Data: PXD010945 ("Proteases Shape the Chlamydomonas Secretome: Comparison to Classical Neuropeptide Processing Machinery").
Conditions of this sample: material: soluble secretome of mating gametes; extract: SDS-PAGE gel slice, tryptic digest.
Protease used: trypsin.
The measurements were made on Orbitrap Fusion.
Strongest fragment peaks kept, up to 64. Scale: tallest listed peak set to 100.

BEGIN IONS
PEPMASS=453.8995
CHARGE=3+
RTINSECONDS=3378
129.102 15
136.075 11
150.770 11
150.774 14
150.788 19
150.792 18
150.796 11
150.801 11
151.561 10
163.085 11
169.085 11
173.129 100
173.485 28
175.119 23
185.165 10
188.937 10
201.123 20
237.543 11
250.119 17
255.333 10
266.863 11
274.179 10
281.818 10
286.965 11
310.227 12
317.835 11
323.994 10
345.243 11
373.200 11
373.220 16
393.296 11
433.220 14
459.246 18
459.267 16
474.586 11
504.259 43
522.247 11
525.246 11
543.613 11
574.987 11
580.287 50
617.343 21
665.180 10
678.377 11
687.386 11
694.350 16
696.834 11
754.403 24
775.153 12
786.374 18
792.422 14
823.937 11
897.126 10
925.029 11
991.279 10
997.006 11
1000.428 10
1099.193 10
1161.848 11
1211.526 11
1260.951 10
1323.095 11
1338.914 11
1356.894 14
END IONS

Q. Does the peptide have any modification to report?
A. No, none.

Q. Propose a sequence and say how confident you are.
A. TVNYQHIMPTR - high, 99%

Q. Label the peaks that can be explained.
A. 175.119 y1 | 373.220 y3 | 504.259 y4 | 617.343 y5 | 754.403 y6 | 580.287 y9++ | 201.123 b2 | 433.220 y7-NH3++ | 173.129 a2 | 136.075 Y immonium

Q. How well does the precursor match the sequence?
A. We calculate m/z 453.8994, so the error is +0.1 ppm.

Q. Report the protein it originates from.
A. 60S ribosomal protein L27 (CHLRE_17g701650v5, A8IQC1), residues 74 to 84.

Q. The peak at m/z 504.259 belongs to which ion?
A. It is y4 at m/z 504.259: the last 4 residues (MPTR), charge 1+.

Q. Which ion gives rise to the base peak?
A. m/z 173.129 is labelled a2, which refers to the first 2 residues (TV), charge 1+, minus CO.